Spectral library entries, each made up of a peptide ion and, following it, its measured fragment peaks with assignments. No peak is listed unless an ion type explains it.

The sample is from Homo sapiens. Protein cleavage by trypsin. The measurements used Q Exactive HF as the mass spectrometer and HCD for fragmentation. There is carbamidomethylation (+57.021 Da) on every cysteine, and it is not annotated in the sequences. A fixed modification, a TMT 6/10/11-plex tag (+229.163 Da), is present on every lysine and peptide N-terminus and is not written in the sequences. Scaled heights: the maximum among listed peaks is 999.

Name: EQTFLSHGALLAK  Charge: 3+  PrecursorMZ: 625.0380
• 110.072 — 999 <Imm-H>;
• 230.170 — 424 <whole tag>;
• 376.276 — 373 <y1>;
• 735.387 — 341 <b4>;
• 447.313 — 310 <y2>;
• 588.319 — 286 <b3>;
• 848.472 — 255 <b5>;
• 120.081 — 250 <Imm-F>;
• 935.504 — 243 <b6>;
• 560.397 — 239 <y3>;
• 565.296 — 206 <b8(2+)>;
• 801.539 — 187 <y6>;
• 917.493 — 187 <b6-H2O>;
• 673.481 — 143 <y4>;
• 487.271 — 124 <b2>;
• 707.393 — 113 <a4>;
• 195.088 — 100 <internal HG>;
• 359.213 — 89 <b1>;
• 225.098 — 78 <internal SH>;
• 744.518 — 68 <y5>;
• 282.120 — 60 <internal SHG>;
• 600.814 — 59 <b9(2+)>;
• 570.308 — 59 <b3-H2O>;
• 266.125 — 55 <internal HGA>;
• 536.785 — 55 <b7(2+)>;
• 197.103 — 54 <internal SH-CO>;
• 717.376 — 53 <b4-H2O>;
• 527.779 — 51 <b7-H2O(2+)>;
• 167.093 — 50 <internal HG-CO>;
• 907.508 — 49 <a6>;
• 820.477 — 49 <a5>
Confidence: 0.99

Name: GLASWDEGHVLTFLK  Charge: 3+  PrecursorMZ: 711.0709
• 110.072 — 999 <Imm-H>;
• 1045.516 — 420 <b8>;
• 859.451 — 371 <b6>;
• 230.170 — 333 <whole tag>;
• 376.276 — 318 <y1>;
• 489.360 — 181 <y2>;
• 988.494 — 180 <b7>;
• 850.560 — 170 <y5>;
• 737.476 — 165 <y4>;
• 558.345 — 148 <b4>;
• 120.081 — 136 <Imm-F>;
• 471.313 — 129 <b3>;
• 636.428 — 129 <y3>;
• 167.093 — 113 <internal GH-CO>;
• 400.276 — 88 <b2>;
• 591.791 — 78 <b9(2+)>;
• 159.092 — 67 <Imm-W>;
• 744.425 — 63 <b5>;
• 195.088 — 61 <internal GH>;
• 209.140 — 56 <internal HV-CO>;
• 287.192 — 49 <b1>;
• 949.629 — 49 <y6>;
• 372.281 — 45 <a2>;
• 716.430 — 45 <a5>;
• 324.130 — 36 <internal EGH>;
• 960.499 — 36 <a7>;
• 237.135 — 32 <internal HV>;
• 443.318 — 30 <a3>;
• 540.336 — 29 <b4-H2O>
Confidence: 0.99